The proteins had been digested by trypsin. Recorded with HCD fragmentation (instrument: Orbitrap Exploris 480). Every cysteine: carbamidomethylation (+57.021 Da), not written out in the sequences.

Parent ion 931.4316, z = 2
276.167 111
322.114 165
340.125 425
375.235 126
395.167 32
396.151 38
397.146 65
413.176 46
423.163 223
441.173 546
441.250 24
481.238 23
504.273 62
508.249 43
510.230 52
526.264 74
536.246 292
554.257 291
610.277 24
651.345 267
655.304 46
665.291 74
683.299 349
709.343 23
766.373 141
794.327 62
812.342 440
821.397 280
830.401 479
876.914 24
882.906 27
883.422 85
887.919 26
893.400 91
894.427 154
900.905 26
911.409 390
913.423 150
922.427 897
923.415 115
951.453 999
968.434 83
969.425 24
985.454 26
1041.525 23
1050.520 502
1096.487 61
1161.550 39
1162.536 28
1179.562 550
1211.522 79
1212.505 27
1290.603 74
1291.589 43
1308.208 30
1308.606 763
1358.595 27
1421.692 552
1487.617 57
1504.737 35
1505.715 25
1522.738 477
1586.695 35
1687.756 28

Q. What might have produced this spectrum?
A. SDHTLEEVGQDFEVTR
Chance of being right: 99%

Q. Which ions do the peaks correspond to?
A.
- y(8), 951.45
- p-H2O++, 922.43
- y(11), 1308.61
- y(12), 1421.69
- y(10), 1179.56
- b(4), 441.17
- y(9), 1050.52
- y(14)++, 830.40
- y(13), 1522.74
- b(7), 812.34
- b(3), 340.13
- b(8), 911.41
- b(6), 683.30
- b(5)-H2O, 536.25
- b(5), 554.26
- y(14)-H2O++, 821.40
- y(5), 651.35
- b(4)-H2O, 423.16
- b(3)-H2O, 322.11
- y(7), 894.43
- y(6), 766.37
- y(3), 375.24
- y(2), 276.17
- b(8)-H2O, 893.40
- b(9), 968.43
- b(11), 1211.52
- b(6)-H2O, 665.29
- a(5), 526.26
- y(11)-H2O, 1290.60
- y(4), 504.27
- b(7)-H2O, 794.33
- b(10), 1096.49
- b(13), 1487.62
- a(6), 655.30
- a(4), 413.18
- y(11)-NH3, 1291.59
- y(10)-H2O, 1161.55
- y(13)-H2O, 1504.74
- b(14), 1586.70
- y(10)-NH3, 1162.54
- b(15), 1687.76
- b(12), 1358.60
- y(15)++, 887.92
- y(13)-NH3, 1505.72
- int(HTLE), 481.24

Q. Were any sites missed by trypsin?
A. Missed sites: 0.

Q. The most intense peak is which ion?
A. The peak at m/z 951.453 belongs to y(8), i.e. the last 8 residues (GQDFEVTR), charge 1+.